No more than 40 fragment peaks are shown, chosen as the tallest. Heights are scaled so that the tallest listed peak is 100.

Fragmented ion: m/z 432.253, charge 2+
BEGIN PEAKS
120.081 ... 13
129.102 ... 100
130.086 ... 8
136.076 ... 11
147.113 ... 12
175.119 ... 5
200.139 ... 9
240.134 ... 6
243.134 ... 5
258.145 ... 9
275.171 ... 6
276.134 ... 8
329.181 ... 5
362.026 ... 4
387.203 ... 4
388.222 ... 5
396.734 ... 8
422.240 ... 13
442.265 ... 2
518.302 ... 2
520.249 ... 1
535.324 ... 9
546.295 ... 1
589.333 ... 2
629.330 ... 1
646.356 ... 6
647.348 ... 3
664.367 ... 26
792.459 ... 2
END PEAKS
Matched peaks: 120.081: imm F, 129.102: y1-H2O, 130.086: y1-NH3, 147.113: y1, 200.139: b2, 243.134: EI internal, 258.145: y2-NH3, 275.171: y2, 276.134: FQ internal, 329.181: b3, 388.222: y6-NH3++, 396.734: y6++, 422.240: y3, 442.265: b4, 518.302: y4-NH3, 535.324: y4, 589.333: b5, 646.356: y5-H2O, 664.367: y5, 792.459: y6
Shortlist:
  AKEIFQK [0.99]
Chemical formula: C40H66N10O11
Calculated mass: 862.4913 Da
Share of listed intensity explained: 87%
Cleavages seen: 6 of 6
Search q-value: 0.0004
Species: Homo sapiens
Neutral mass: 862.491 Da
Order taken from the database: none

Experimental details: The biological source of the sample is Homo sapiens. Sample details: strain: MDA-MB-231; material: cell lysate; extract: RNA pull-down with biotinylated antisense probe, on-bead tryptic digest. The protein sample was treated with trypsin for digestion. Run on Orbitrap Exploris 480, fragmented with HCD.